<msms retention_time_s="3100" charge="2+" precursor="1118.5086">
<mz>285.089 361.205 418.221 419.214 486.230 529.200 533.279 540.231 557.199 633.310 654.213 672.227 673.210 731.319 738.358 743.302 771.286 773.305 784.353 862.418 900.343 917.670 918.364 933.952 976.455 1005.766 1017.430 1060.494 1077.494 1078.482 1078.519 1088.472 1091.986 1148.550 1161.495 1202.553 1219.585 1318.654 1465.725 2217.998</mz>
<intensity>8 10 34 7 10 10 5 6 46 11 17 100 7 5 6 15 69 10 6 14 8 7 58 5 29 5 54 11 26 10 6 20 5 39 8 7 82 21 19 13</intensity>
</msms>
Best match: (pyro)-QSGDWDVFVAATNQTSQGWR 99%
Molecular formula: C98H138N28O33; Monoisotopic mass: 2234.9981 Da; Mass error: +2.0 ppm; Protein match: TonB dependent receptor (CCNA_03615, A0A0H3CDK2); Position in protein: 204-223; Species: Caulobacter vibrioides; Measured neutral mass: 2235.003 Da
Identified fragments:
361.205,y2
418.221,y3
633.310,y5
862.418,y7
976.455,y8
1077.494,y9
1148.550,y10
1219.585,y11
1318.654,y12
1465.725,y13
557.199,b5
672.227,b6
771.286,b7
918.364,b8
1017.430,b9
1088.472,b10
1060.494,y9-17
1202.553,y11-17
654.213,b6-18
900.343,b8-18
743.302,a7

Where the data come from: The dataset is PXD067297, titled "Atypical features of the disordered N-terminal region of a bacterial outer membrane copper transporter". This sample is of Caulobacter vibrioides NA1000 origin. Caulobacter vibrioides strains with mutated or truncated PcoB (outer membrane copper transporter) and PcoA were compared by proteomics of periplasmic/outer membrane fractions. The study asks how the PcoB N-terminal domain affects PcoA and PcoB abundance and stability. Peptides were generated by digestion with trypsin. Acquired on timsTOF Pro.